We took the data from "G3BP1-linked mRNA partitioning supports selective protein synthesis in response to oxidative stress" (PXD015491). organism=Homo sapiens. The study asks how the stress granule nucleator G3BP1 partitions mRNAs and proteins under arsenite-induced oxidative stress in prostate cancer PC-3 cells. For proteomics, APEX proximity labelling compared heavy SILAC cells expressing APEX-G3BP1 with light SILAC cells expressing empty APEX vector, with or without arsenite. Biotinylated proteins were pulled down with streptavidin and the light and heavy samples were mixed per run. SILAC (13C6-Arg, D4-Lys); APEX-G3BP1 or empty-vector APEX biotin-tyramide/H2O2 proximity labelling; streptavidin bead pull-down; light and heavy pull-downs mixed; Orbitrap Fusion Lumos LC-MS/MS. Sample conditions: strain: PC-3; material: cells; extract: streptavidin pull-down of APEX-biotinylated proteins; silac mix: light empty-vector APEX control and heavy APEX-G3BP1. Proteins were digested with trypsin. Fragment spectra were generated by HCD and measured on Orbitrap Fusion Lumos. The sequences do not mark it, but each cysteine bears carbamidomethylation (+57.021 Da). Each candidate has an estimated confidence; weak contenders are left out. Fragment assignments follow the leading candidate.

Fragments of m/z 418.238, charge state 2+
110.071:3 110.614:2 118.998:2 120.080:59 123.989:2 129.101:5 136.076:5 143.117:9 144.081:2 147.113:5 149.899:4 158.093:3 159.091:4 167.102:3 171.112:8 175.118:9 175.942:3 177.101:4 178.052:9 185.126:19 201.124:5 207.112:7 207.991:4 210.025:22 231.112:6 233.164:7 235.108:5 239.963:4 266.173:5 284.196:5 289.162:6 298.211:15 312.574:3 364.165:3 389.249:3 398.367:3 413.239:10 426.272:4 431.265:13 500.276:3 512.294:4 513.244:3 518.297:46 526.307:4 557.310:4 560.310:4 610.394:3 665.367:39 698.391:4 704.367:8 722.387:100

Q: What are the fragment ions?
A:
120.080: imm F
143.117: a2
171.112: b2
185.126: y1
207.112: internal-FS-CO
235.108: internal-FS
284.196: y2
431.265: y3
518.297: y4
665.367: y5
722.387: y6

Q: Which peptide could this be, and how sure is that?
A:
  LGFSFVR[+10.0083], 99%

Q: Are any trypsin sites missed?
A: No, none.